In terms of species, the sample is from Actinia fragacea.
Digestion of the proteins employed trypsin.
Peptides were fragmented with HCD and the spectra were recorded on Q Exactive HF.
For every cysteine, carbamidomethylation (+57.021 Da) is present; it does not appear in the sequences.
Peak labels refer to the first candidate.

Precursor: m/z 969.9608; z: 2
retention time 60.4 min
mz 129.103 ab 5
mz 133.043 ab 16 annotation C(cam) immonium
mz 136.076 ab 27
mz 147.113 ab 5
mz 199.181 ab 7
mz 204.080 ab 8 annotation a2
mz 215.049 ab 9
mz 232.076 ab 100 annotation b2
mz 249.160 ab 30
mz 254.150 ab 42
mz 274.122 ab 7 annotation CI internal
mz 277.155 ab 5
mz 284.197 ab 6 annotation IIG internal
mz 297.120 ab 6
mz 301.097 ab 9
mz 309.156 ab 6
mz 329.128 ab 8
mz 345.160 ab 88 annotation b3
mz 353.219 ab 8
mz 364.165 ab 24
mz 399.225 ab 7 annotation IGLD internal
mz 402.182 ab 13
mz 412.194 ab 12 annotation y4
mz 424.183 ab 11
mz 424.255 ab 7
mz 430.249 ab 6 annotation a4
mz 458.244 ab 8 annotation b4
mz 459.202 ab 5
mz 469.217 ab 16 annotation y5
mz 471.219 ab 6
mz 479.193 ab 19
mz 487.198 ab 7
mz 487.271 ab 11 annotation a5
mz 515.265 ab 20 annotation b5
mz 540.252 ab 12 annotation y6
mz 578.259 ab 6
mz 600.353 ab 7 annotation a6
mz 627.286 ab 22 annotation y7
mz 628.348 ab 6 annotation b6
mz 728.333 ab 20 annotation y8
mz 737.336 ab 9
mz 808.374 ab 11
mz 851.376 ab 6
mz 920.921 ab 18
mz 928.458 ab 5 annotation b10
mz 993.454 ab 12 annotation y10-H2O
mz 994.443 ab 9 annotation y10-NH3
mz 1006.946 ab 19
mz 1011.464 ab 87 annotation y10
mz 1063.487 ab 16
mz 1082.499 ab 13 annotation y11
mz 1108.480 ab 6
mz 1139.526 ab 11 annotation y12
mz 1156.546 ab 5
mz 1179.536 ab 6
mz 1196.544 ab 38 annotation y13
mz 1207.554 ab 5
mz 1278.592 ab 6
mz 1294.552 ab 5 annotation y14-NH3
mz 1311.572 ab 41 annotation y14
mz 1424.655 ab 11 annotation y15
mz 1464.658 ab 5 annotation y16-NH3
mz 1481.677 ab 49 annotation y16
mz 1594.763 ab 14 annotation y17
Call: ACIIGLDGGAPWTSAGHANA
Chance of being right: 99%
Modifications: only the fixed ones | Elemental formula: C83H127N25O27S | Theoretical neutral mass: 1937.9054 Da | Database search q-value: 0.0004 | Observed mass: 1937.907 Da